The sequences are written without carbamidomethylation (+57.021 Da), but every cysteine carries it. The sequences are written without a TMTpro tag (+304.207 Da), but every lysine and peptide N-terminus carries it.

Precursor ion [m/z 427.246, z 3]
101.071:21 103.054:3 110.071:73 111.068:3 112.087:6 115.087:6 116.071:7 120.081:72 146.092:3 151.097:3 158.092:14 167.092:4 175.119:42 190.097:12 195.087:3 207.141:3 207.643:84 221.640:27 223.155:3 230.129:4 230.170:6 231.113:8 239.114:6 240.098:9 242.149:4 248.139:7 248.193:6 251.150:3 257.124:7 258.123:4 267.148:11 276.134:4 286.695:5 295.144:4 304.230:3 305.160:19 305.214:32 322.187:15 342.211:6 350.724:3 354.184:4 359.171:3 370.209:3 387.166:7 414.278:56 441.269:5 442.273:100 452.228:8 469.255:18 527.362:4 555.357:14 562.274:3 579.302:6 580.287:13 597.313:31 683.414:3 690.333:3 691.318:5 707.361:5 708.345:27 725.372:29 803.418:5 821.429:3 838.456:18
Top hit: HLQQFFR (confidence 99%)
PTMs: only the fixed ones
Calculated mass: 1278.7158 Da
Taxon: Homo sapiens
Specificity: one end was not made by the enzyme
Assignments:
m/z 442.273: b1
m/z 110.071: immonium H
m/z 120.081: immonium F
m/z 414.278: a1
m/z 175.119: y1
m/z 305.214: cleaved tag
m/z 597.313: y4
m/z 725.372: y5
m/z 221.640: b1^2
m/z 708.345: y5-NH3
m/z 101.071: immonium Q
m/z 305.160: y2-NH3
m/z 838.456: y6
m/z 469.255: y3
m/z 322.187: y2
m/z 555.357: b2
m/z 158.092: y1-NH3
m/z 580.287: y4-NH3
m/z 267.148: int(FF-CO)
m/z 452.228: y3-NH3
m/z 248.139: int(QF-CO)
m/z 257.124: int(QQ)
m/z 112.087: immonium R-NH3
m/z 579.302: y4-H2O
m/z 342.211: b3^2
m/z 295.144: int(FF)
m/z 242.149: int(LQ)
m/z 527.362: a2
m/z 276.134: int(QF)
m/z 683.414: b3
m/z 821.429: y6-NH3
m/z 370.209: int(LQQ)

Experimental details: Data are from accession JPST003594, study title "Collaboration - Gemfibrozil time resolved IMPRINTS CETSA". Material from Homo sapiens was analysed. Conditions of this sample: strain: PC3; fraction: 18. Digestion was done with trypsin. Instrument: Q Exactive, HCD.